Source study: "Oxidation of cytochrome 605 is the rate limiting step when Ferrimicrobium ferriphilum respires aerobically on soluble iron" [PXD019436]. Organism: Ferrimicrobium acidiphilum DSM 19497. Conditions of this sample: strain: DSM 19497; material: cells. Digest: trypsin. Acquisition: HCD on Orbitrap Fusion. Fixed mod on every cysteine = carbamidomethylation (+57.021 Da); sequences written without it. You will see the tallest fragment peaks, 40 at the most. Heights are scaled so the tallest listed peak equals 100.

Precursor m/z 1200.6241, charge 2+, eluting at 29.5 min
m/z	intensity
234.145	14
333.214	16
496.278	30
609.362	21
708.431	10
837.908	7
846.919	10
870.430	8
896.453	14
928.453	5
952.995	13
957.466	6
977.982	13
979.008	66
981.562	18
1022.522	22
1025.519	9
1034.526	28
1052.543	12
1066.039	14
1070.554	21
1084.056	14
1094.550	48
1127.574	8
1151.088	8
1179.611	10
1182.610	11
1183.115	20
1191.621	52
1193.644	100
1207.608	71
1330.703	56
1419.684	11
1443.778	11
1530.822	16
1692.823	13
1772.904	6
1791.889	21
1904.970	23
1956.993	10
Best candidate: VIGSSPSGGQSIHPDSSVVLYVSK
Posterior probability: 99%
Modified residues: none
Elemental formula: C105H170N28O36
Backbone bonds with an ion: 16 of 23
Taxon: Ferrimicrobium acidiphilum
Residues whose order the peaks leave open: P6-Q10, P14-D15, S16-V18
Labelled peaks: 234.145 y2+ +SK, 333.214 y3+ +V, 496.278 y4+ +Y, 609.362 y5+ +L, 708.431 y6+ +V, 981.562 y9+ +SSV, 1193.644 y11+ +PD, 1330.703 y12+ +H, 1443.778 y13+ +I, 1530.822 y14+ +S, 1956.993 y19+, 979.008 y19++, 1022.522 y20++ +S, 1066.039 y21++ +S, 1094.550 y22++ +G, 1151.088 y23++ +I, 870.430 b10+, 957.466 b11+ +S, 1070.554 b12+ +I, 1207.608 b13+ +H, 1419.684 b15+ +PD, 1692.823 b18+ +SSV, 846.919 b18++, 1791.889 b19+ +V, 896.453 b19++, 1904.970 b20+ +L, 952.995 b20++, 1034.526 b21++ +Y, 1084.056 b22++ +V, 1127.574 b23++ +S, 1052.543 b12-H2O+, 837.908 b18-H2O++, 1025.519 b21-H2O++, 1179.611 a13+, 1191.621 parent-H2O++